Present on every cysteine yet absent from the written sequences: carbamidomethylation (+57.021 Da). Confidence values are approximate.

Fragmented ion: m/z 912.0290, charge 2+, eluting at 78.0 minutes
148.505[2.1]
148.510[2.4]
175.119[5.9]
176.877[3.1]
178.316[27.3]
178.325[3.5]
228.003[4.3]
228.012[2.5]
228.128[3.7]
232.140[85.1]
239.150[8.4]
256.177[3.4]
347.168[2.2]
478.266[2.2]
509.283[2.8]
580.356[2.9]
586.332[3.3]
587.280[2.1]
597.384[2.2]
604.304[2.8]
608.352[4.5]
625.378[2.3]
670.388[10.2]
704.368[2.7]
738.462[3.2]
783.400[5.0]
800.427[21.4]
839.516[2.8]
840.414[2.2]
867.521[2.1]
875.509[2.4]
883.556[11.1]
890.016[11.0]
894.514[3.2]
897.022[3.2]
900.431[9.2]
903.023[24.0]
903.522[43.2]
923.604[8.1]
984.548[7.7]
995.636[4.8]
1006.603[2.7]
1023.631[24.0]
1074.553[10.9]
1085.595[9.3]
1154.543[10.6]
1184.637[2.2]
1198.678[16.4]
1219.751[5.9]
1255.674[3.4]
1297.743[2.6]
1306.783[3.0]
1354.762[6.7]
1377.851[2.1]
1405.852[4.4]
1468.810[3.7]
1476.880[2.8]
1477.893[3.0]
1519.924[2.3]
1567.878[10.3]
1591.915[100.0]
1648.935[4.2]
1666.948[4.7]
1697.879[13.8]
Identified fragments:
1591.92 b16
232.14 y2
903.52 precursor-NH3++
903.02 precursor-H2O++
1023.63 b10
800.43 y8
1198.68 y12
1567.88 y16
1085.60 y11
239.15 b2-NH3
984.55 y10
1354.76 y14
1219.75 b12
175.12 y1
783.40 y8-NH3
995.64 a10
608.35 b6-NH3
1405.85 b14
1648.94 b17
1468.81 y15
256.18 b2
738.46 b7
1477.89 b15 iso1
1306.78 b13
509.28 b5-NH3
1476.88 b15
839.52 b8
604.30 y6
1006.60 b10-NH3
1297.74 y13
625.38 b6
347.17 y3
597.38 a6
587.28 y6-NH3
1377.85 a14
What it could be:
#1 VRVNGVLTALPVSVADGR (confidence 0.99)
Formula: C79H139N25O24; Calculated mass: 1822.0425 Da; Bond coverage: 14 of 17; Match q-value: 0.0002; Taxon: Homo sapiens; Residues whose order the peaks leave open: V1-R2, A9-L10, P11-V12

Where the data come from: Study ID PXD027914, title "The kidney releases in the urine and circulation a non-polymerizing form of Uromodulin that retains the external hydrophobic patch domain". The specimen is from Homo sapiens. Experimental condition: method: Orbitrap Fusion Lumos, trypsin digest, EThcD. The proteins were cleaved with trypsin. Fragmentation by HCD.